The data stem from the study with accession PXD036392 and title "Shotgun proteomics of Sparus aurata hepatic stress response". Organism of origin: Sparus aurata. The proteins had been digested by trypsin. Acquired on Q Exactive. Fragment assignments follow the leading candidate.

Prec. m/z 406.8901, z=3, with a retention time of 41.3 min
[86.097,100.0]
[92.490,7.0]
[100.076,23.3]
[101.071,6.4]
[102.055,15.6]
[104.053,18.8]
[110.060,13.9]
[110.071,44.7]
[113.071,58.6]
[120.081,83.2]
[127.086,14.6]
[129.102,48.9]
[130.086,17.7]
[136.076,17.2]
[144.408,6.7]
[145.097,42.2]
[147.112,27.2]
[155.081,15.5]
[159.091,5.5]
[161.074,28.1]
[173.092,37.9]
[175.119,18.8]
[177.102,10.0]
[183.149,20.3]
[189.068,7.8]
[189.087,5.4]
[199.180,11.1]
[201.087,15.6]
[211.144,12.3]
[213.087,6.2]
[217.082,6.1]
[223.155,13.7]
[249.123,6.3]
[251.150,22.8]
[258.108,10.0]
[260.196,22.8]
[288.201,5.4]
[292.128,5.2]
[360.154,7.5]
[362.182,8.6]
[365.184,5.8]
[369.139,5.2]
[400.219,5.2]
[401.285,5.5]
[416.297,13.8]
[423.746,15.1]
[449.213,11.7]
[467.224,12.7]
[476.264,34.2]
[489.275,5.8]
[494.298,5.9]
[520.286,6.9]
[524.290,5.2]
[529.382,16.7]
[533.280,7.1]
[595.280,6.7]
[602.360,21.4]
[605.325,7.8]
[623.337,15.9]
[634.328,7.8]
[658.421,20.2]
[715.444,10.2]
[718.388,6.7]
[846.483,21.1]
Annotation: y1 +K at 147.112; y3 +LR at 416.297; y4 +L at 529.382; y5 +E at 658.421; y7 +GM at 846.483; y7²⁺ at 423.746; b2 +AT at 173.092; y1-H2O at 129.102; y1-NH3 at 130.086; b2-H2O at 155.081; a2 at 145.097; internal-AEG at 258.108; immonium L/I at 86.097; immonium E at 102.055; immonium M at 104.053
First choice: ATAEGMELLRK 0.98
Modified residues: none
Calculated monoisotopic mass: 1217.6438 Da
Share of listed intensity explained: 37%
Bond coverage: 6 of 10
Protein: Endoplasmic reticulum transmembrane protein (A0A671XUG3)
Residues: 169-179
Taxon: Sparus aurata
Order taken from the database: A1-T2, A3-E4, G5-M6, L9-R10